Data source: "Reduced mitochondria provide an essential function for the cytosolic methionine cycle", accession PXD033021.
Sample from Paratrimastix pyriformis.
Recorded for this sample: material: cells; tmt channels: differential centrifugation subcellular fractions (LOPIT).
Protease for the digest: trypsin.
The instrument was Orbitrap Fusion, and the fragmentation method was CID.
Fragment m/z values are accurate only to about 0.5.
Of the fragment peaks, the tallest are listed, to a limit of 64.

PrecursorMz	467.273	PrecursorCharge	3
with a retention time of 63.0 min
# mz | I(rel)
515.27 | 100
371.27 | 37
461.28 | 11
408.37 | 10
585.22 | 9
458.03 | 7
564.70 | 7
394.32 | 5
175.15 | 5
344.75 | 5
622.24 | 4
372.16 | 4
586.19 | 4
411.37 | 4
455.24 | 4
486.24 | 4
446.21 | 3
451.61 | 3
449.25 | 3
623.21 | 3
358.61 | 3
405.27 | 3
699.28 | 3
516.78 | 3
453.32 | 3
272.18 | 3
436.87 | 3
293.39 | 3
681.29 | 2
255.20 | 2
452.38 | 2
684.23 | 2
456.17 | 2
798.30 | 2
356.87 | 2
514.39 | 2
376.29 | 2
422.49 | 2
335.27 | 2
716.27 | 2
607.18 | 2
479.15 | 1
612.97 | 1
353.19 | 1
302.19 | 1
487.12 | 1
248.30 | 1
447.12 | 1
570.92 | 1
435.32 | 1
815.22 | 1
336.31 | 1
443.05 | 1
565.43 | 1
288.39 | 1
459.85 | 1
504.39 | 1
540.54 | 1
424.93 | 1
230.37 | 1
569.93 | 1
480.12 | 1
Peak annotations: y1 = 175.15 | y2-NH3 = 255.20 | y2 = 272.18 | y3 = 371.27 | y3 iso1 = 372.16 | b5++ = 408.37 | b6++ = 458.03 | parent-H2O+++ = 461.28 | y4 = 486.24 | y4 iso1 = 487.12 | b7++ = 515.27 | y5 or b3-H2O = 585.22
Proposed peptide: [TMT6plex]-RGC[Carbamidomethyl]LVVDVPR (0.99)
Chemical formula: C57[13C]4H107N18[15N]O16S
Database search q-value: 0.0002
Source protein: Hect e3 ubiquitin (PAPYR_5611, A0ABQ8UHC6)
Position in protein: 2950-2959
Observed mass: 1398.797 Da
Order not shown by the fragments: R1-V5